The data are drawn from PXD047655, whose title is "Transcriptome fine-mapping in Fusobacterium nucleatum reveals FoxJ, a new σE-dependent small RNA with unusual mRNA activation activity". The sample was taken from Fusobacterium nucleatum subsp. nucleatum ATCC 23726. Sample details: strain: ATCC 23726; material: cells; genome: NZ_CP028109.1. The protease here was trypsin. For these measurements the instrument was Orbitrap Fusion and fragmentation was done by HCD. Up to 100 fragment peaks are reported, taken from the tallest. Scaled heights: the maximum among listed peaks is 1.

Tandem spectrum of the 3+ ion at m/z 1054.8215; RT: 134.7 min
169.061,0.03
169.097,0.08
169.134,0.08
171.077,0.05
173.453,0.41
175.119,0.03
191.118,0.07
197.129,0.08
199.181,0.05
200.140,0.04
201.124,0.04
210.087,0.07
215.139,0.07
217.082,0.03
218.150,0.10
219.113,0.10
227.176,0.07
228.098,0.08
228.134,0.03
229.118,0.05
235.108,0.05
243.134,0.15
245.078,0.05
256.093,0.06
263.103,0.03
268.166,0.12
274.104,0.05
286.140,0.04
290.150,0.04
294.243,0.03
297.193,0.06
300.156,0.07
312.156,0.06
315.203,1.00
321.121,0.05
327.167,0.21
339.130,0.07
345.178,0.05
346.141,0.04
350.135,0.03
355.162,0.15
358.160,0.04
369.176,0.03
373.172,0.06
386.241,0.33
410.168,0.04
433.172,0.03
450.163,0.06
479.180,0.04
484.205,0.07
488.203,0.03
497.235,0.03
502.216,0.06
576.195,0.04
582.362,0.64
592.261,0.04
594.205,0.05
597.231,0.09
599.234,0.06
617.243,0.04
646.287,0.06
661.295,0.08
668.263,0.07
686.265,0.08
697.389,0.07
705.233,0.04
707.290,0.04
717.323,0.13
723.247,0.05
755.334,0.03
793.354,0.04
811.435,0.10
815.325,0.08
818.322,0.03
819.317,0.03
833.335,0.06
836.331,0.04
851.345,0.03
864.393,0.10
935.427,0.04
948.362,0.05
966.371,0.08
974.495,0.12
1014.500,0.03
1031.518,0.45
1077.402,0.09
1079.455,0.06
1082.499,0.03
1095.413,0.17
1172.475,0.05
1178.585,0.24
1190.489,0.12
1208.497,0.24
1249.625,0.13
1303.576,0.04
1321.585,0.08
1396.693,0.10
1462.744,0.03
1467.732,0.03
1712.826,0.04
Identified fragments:
- y2, 218.150
- y3, 315.203
- y4, 386.241
- y6, 582.362
- y7, 697.389
- y8, 811.435
- y9, 974.495
- y10, 1031.518
- y11, 1178.585
- y12, 1249.625
- y13, 1396.693
- y14, 1467.732
- y17, 1712.826
- b2, 217.082
- b3, 274.104
- b4, 373.172
- b5, 502.216
- b6, 617.243
- b8, 851.345
- b9, 966.371
- b10, 1095.413
- b11, 1208.497
- b12, 1321.585
- y2-H2O, 200.140
- y2-NH3, 201.124
- y3-H2O, 297.193
- y10-NH3, 1014.500
- b3-H2O, 256.093
- b4-H2O, 355.162
- b5-H2O, 484.205
- b6-H2O, 599.234
- b7-H2O, 686.265
- b8-H2O, 833.335
- b9-H2O, 948.362
- b10-H2O, 1077.402
- b11-H2O, 1190.489
- b12-H2O, 1303.576
- a4, 345.178
- int(AP), 169.097
- int(PV-CO), 169.134
- int(AF-CO), 191.118
- int(PV), 197.129
- int(IL-CO), 199.181
- int(EI-CO), 215.139
- int(AF), 219.113
- int(IL), 227.176
- int(VE), 229.118
- int(SF), 235.108
- int(EI), 243.134
- int(ED), 245.078
- int(FD), 263.103
- int(PVA), 268.166
- int(GVE), 286.140
- int(AFA), 290.150
- int(LEG), 300.156
- int(DPV), 312.156
- int(DSF), 350.135
- int(DEI), 358.160
- int(GYND), 450.163
- int(EDSF), 479.180
Best candidate: ESGVEDSFDEILEGSTAFAFGYNDPVAPAK
Match confidence: 99%
Runners-up: none close
Intensity explained: 72%
Cleavages seen: 23 of 29
Protein match: Large ribosomal subunit protein uL10 (rplJ, Q8RHI4)
Stretches of unproven order: E1-S2, S7-F8, G14-T16, P25-V26, A29-K30